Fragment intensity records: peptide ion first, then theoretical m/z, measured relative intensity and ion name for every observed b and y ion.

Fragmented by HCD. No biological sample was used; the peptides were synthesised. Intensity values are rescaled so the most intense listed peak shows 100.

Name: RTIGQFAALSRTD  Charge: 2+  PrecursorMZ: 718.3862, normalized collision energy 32
134.045	2	y1
235.092	28	y2
258.156	6	b2
352.198	4	b6(2+)
371.240	4	b3
387.716	15	b7(2+)
391.194	5	y3
423.235	9	b8(2+)
428.262	5	b4
478.226	9	y4
479.777	3	b9(2+)
523.293	4	b10(2+)
556.320	11	b5
591.310	8	y5
601.344	100	b11(2+)
651.867	65	b12(2+)
662.347	11	y6
703.389	29	b6
733.384	12	y7
774.426	26	b7
845.463	43	b8
880.452	13	y8
958.547	32	b9
1008.511	4	y9
1045.579	14	b10
1065.532	17	y10
1178.616	16	y11
1279.664	22	y12

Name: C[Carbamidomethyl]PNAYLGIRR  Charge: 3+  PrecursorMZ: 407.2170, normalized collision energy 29
175.119	26	y1
251.166	8	y4(2+)
258.091	4	b2
307.708	13	y5(2+)
331.220	1	y2
389.240	18	y6(2+)
424.759	43	y7(2+)
443.171	2	b4
481.780	100	y8(2+)
501.326	7	y4
530.307	95	y9(2+)
614.410	5	y5

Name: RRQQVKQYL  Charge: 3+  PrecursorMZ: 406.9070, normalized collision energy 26
132.102	28	y1
157.108	2	b2(2+)
285.167	1	b4(2+)
295.165	27	y2
334.701	6	b5(2+)
398.749	55	b6(2+)
423.224	2	y3
462.778	100	b7(2+)
544.310	75	b8(2+)
668.395	2	b5

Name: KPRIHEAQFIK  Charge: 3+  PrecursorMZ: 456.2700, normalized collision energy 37
147.113	95	y1
260.197	36	y2
316.703	19	b5(2+)
368.205	4	y6(2+)
381.224	30	b6(2+)
382.256	3	b3
407.265	20	y3
436.735	7	y7(2+)
480.772	100	b8(2+)
493.277	2	y8(2+)
495.340	7	b4
535.324	5	y4
554.307	15	b9(2+)
571.327	4	y9(2+)
606.361	19	y5
610.849	5	b10(2+)
619.854	60	y10(2+)
632.399	21	b5
735.404	16	y6
761.442	11	b6
872.462	3	y7
960.537	20	b8
985.547	2	y8
1107.606	4	b9

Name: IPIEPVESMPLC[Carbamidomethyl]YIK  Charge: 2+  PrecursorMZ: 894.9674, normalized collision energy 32
147.113	9	y1
211.144	69	b2
260.197	8	y2
324.228	12	b3
423.260	6	y3
453.271	44	b4
550.324	1	b5
583.291	11	y4
649.392	3	b6
668.836	13	y11(2+)
696.375	2	y5
733.357	2	y12(2+)
778.435	2	b7
793.428	58	y6
838.425	22	y14(2+)
924.468	8	y7
996.507	10	b9
1011.500	21	y8
1140.543	22	y9
1239.611	7	y10
1336.664	100	y11
1465.707	19	y12
1578.791	9	y13

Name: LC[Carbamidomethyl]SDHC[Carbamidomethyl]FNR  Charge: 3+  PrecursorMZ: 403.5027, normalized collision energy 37
175.119	36	y1
274.122	2	b2
289.162	16	y2
367.164	39	y5(2+)
424.677	6	y6(2+)
436.230	42	y3
468.193	9	y7(2+)
548.208	5	y8(2+)
596.261	100	y4
733.320	35	y5
848.347	10	y6
935.379	7	y7

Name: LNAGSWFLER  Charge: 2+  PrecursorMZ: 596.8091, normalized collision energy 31
175.119	21	y1
228.134	60	b2
299.171	11	b3
304.162	11	y2
356.193	1	b4
417.246	14	y3
419.216	1	y6(2+)
564.314	34	y4
750.393	40	y5
837.425	34	y6
894.447	74	y7
965.484	100	y8
1079.527	27	y9

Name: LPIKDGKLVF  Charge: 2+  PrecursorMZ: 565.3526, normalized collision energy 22
166.086	9	y1
211.144	10	b2
265.155	12	y2
324.228	5	b3
376.737	1	b7(2+)
378.239	1	y3
403.742	1	y7(2+)
433.279	5	b8(2+)
452.323	3	b4
460.284	4	y8(2+)
482.813	100	b9(2+)
508.811	53	y9(2+)
563.355	3	y5
567.350	3	b5
624.372	1	b6
678.382	7	y6
752.466	6	b7
806.477	8	y7
865.551	10	b8
919.561	8	y8
1016.614	3	y9

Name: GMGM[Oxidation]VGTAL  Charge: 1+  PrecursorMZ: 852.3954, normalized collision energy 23
246.091	2	b3
361.208	2	y4
393.126	24	b4
460.277	35	y5
492.194	75	b5
549.216	30	b6
607.312	7	y6
650.264	46	b7
664.333	26	y7
721.301	100	b8

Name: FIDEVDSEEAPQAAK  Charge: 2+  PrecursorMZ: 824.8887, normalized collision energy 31
147.113	20	y1
218.150	8	y2
261.160	33	b2
289.187	13	y3
376.187	43	b3
505.229	32	b4
514.298	100	y5
585.336	32	y6
714.378	13	y7
806.357	7	b7
843.421	14	y8
930.453	38	y9
1045.480	95	y10
1135.479	5	b10
1144.548	42	y11
1273.591	11	y12
1388.618	46	y13

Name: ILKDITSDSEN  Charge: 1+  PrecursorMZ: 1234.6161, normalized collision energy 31
227.175	9	b2
262.103	3	y2
355.270	12	b3
470.297	100	b4
551.194	6	y5
583.381	61	b5
652.242	11	y6
684.429	36	b6
765.326	5	y7
771.461	18	b7
880.353	5	y8
886.488	45	b8
973.520	18	b9
1008.448	36	y9
1102.563	31	b10
1121.532	10	y10

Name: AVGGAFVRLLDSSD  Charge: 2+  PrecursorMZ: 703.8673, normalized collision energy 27
134.045	6	y1
171.113	56	b2
221.077	44	y2
228.134	11	b3
285.156	12	b4
308.109	17	y3
356.193	18	b5
379.719	2	b8(2+)
423.136	17	y4
436.261	2	b9(2+)
492.803	1	b10(2+)
503.261	12	b6
526.275	2	y9(2+)
536.220	5	y5
550.317	7	b11(2+)
590.304	1	y11(2+)
593.833	5	b12(2+)
602.330	5	b7
618.815	6	y12(2+)
637.349	2	b13(2+)
649.304	4	y6
668.349	4	y13(2+)
758.431	9	b8
805.405	24	y7
871.515	9	b9
904.473	25	y8
984.599	33	b10
1051.542	39	y9
1099.626	21	b11
1122.579	12	y10
1179.600	11	y11
1186.658	10	b12
1236.622	100	y12
1273.690	1	b13
1335.690	1	y13